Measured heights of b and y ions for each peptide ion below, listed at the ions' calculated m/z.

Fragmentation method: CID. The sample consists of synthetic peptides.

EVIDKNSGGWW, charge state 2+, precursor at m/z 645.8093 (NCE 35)
205.097 59 y1
229.118 29 b2
342.202 10 b3
350.187 2 b6 2+
391.176 29 y2
448.198 16 y3
457.229 7 b4
475.212 2 y8 2+
505.219 29 y4
531.754 93 y9 2+
543.764 20 b10 2+
581.288 5 y10 2+
585.324 8 b5
592.251 21 y5
699.367 9 b6
706.294 22 y6
786.399 15 b7
834.389 35 y7
843.421 13 b8
900.442 17 b9
949.416 100 y8
1062.500 80 y9
1086.521 97 b10

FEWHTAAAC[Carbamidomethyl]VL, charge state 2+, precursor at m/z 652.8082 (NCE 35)
231.170 10 y2
277.118 6 b2
351.156 1 b5 2+
391.201 28 y3
421.713 2 y8 2+
422.193 2 b7 2+
457.711 7 b8 2+
462.238 8 y4
463.198 4 b3
514.753 12 y9 2+
533.275 16 y5
537.727 67 b9 2+
579.274 15 y10 2+
587.261 100 b10 2+
600.257 11 b4
604.312 5 y6
701.304 4 b5
705.360 3 y7
772.341 14 b6
842.419 5 y8
843.378 27 b7
914.416 69 b8
1028.498 9 y9
1074.446 47 b9
1173.515 5 b10

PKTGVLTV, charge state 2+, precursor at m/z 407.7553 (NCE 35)
118.086 4 y1
219.134 73 y2
226.155 35 b2
298.692 3 b6 2+
327.203 7 b3
332.218 17 y3
349.216 55 b7 2+
359.229 4 y7 2+
384.224 4 b4
483.293 42 b5
488.308 2 y5
589.356 29 y6
596.377 100 b6
697.424 48 b7
717.451 12 y7

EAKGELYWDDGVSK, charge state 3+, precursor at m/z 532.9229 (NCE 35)
234.145 6 y2
310.648 2 y6 2+
329.182 1 b3
390.235 4 y4
396.200 9 b7 2+
403.688 100 y7 2+
485.219 32 y8 2+
489.240 13 b8 2+
505.262 16 y5
515.246 3 b5
546.753 2 b9 2+
620.289 70 y6
628.330 10 b6
682.312 4 b12 2+
698.841 1 y12 2+
734.359 2 y13 2+
791.393 22 b7
806.368 77 y7
969.431 3 y8

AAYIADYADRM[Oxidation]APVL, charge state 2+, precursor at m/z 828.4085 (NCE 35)
328.223 28 y3
399.260 3 y4
419.229 2 b4
490.266 3 b5
546.296 2 y5
555.764 1 b10 2+
605.293 2 b6
629.282 12 b11 2+
664.801 15 b12 2+
675.840 2 y12 2+
702.397 5 y6
713.327 15 b13 2+
757.371 4 y13 2+
762.861 73 b14 2+
768.356 6 b7
817.424 6 y7
839.393 3 b8
888.461 8 y8
954.420 4 b9
1051.524 4 y9
1110.521 7 b10
1166.551 6 y10
1237.588 5 y11
1257.557 11 b11
1328.594 100 b12